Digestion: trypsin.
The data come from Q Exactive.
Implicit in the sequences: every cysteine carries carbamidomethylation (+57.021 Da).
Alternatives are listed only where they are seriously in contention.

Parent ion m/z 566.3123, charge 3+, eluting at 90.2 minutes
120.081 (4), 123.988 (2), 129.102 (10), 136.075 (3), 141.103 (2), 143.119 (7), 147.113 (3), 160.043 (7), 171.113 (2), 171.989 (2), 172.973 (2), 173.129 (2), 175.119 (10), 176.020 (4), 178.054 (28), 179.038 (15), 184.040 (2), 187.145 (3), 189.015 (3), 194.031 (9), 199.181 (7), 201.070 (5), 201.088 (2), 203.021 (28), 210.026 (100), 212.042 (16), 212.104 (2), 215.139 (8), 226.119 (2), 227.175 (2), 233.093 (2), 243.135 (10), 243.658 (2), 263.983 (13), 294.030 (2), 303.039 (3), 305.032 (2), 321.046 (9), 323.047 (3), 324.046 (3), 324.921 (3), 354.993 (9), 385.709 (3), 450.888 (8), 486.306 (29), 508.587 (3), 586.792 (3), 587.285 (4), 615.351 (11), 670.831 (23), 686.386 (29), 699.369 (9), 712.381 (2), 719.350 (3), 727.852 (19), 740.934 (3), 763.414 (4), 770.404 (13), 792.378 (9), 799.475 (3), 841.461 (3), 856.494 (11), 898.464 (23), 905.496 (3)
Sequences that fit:
#1 KALDAAEAAGLAEPLTR - 0.99
Mods: none | Formula: C73H125N21O25 | Error: -0.3 ppm | Bonds covered: 8 of 16 | Observed mass: 1695.915 Da | Residues whose order the peaks leave open: K1-E7, P14-T16
Assigned peaks:
* 175.119 = y1
* 243.658 = y4++
* 385.709 = b8++
* 486.306 = y4
* 615.351 = y5
* 686.386 = y6
* 699.369 = b7
* 770.404 = b8
* 799.475 = y7
* 841.461 = b9
* 856.494 = y8
* 898.464 = b10